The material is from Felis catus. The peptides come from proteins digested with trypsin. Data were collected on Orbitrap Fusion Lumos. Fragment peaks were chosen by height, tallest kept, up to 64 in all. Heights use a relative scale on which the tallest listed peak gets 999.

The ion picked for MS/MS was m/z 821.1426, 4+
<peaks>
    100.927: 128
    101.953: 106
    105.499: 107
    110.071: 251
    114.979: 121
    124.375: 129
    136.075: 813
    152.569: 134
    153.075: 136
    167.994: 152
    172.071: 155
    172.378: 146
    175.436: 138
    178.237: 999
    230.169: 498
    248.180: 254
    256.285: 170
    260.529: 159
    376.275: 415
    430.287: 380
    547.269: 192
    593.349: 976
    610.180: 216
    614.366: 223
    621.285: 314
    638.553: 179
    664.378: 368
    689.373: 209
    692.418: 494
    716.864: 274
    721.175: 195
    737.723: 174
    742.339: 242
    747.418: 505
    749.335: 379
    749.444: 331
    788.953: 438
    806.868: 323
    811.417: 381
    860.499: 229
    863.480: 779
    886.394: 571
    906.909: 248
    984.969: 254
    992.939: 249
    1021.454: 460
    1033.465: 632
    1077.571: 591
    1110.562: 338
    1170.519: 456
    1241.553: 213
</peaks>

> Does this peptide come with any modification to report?
Yes. To be listed: a TMT 6/10/11-plex tag on the N-terminus and carbamidomethylation on C23.

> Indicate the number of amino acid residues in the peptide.
It contains 28 residues.

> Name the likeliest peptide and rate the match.
#1 [TMT6plex]-SIYVGNVDYGATAEELEAHFHGC[Carbamidomethyl]GSVNR	0.99

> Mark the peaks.
- b3, 593.349
- Imm-Y, 136.075
- b6, 863.480
- y9, 1033.465
- b8, 1077.571
- y8, 886.394
- cleaved tag, 230.169
- b4, 692.418
- y19++, 1021.454
- y10, 1170.519
- b2, 430.287
- y7, 749.335
- b5, 749.444
- y14++, 806.868
- y11++, 621.285
- Imm-H, 110.071
- y18++, 992.939
- y16++, 906.909
- y13++, 742.339
- y11, 1241.553
- int GN, 172.071

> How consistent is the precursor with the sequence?
The theoretical value, m/z 821.1425, yields a relative error of +0.1 ppm.

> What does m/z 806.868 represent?
What appears at m/z 806.868 is y14++, namely the last 14 residues (ELEAHFHGCGSVNR), charge 2+.

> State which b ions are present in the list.
b2, b3, b4, b5, b6 and b8.